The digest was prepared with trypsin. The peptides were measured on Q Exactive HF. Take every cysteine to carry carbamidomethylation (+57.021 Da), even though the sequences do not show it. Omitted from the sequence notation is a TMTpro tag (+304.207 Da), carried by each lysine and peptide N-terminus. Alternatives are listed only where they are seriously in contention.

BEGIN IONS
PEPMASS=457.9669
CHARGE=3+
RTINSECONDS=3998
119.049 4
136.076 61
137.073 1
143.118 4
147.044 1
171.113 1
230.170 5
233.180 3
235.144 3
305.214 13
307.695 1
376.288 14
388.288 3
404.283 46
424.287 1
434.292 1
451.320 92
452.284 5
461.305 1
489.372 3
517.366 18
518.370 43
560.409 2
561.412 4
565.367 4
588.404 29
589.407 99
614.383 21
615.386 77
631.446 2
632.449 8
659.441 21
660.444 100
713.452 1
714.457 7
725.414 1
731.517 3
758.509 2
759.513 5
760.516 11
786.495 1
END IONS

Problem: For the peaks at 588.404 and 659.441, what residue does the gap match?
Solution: Observed 71.037, residue mass 71.037, matched to alanine (A).

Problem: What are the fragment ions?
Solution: 451.320 = y1 | 614.383 = y2 | 307.695 = y2 2+ | 713.452 = y3 | 404.283 = b1 | 517.366 = b2 | 588.404 = b3 | 659.441 = b4 | 758.509 = b5 | 434.292 = y1-NH3 | 376.288 = a1 | 489.372 = a2 | 560.409 = a3 | 631.446 = a4 | 143.118 = internal AV-CO | 171.113 = internal AV | 136.076 = immonium Y | 305.214 = whole tag

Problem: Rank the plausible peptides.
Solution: VLAAVYK, probability 0.99

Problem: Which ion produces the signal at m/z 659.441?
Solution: The peak at m/z 659.441 is the ion b4, which here means the first 4 residues (VLAA), charge 1+.

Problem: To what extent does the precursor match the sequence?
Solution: The m/z calculates to 457.9667, so the error is +0.4 ppm.